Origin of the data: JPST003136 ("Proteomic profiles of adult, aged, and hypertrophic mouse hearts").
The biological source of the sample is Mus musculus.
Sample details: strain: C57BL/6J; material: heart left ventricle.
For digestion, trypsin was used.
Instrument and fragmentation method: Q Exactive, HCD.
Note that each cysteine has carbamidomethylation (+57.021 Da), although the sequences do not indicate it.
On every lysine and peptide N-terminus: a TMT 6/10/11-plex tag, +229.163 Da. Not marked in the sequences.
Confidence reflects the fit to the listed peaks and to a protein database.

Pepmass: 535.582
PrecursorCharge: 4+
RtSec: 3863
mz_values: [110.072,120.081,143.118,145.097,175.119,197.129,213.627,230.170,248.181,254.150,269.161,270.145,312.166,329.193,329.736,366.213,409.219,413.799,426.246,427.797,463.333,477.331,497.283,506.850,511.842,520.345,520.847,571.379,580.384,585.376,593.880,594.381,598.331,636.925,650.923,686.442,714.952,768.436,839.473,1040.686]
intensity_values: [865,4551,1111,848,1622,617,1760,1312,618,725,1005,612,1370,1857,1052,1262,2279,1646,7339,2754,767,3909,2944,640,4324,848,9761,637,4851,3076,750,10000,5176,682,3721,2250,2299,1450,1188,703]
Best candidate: AKPVVSFIAGITAPPGR, probability 99%
Modified residues: only the fixed ones | Chemical formula: C94[13C]8H169N23[15N]2O24 | Calculated mass: 2138.2981 Da | Backbone bonds with an ion: 13 of 16 | Taxon: Mus musculus | Observed mass: 2138.299 Da | Order taken from the database: A1-K2, P3-V4, P15-G16
Matched peaks: imm F (120.081), y1 (175.119), internal PV (197.129), y4++ (213.627), whole tag (230.170), internal TAP (270.145), y3-NH3 (312.166), y3 (329.193), b2++ (329.736), y4-NH3 (409.219), y4 (426.246), b4++ (427.797), b5++ (477.331), y5 (497.283), b6-H2O++ (511.842), b6++ (520.847), b7-H2O++ (585.376), b7++ (594.381), y6 (598.331), b8++ (650.923), b9++ (686.442), b10++ (714.952), y8 (768.436), y9 (839.473), b6 (1040.686)